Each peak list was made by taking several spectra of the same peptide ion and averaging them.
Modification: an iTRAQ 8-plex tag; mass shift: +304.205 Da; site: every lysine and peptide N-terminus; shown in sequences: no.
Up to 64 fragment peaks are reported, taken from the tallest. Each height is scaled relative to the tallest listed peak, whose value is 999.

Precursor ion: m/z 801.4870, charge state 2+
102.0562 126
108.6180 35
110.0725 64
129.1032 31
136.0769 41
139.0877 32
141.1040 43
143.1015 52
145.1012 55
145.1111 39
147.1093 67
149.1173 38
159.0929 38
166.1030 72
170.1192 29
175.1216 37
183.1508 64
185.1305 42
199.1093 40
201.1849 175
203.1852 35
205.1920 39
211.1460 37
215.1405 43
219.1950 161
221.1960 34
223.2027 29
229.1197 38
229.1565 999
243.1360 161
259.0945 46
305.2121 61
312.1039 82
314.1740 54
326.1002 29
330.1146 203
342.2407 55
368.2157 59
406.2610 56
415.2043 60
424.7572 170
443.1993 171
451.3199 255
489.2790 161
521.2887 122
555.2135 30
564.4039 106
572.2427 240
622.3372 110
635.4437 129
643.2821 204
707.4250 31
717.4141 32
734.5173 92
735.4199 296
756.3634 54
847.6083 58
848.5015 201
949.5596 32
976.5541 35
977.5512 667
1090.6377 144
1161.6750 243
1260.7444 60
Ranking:
  TDTLLEIAVLPL, 99%
Modifications: only the fixed ones; Calculated mass: 1600.9594 Da; Bond coverage: 10 of 11; Residues the ladder does not order: P11-L12
Matched peaks: E immonium = 102.0562, int. IA = 185.1305, y(2)-H2O = 211.1460, int. TL = 215.1405, y(2) = 229.1565, int. LE = 243.1360, whole tag = 305.2121, int. EIA = 314.1740, y(3) = 342.2407, b(1) = 406.2610, b(2) = 521.2887, b(3) = 622.3372, a(4) = 707.4250, b(4)-H2O = 717.4141, b(4) = 735.4199, b(5) = 848.5015, a(6) = 949.5596, b(6) = 977.5512, b(7) = 1090.6377, b(8) = 1161.6750, b(9) = 1260.7444

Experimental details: Organism(s): Escherichia coli. Frag. method: HCD.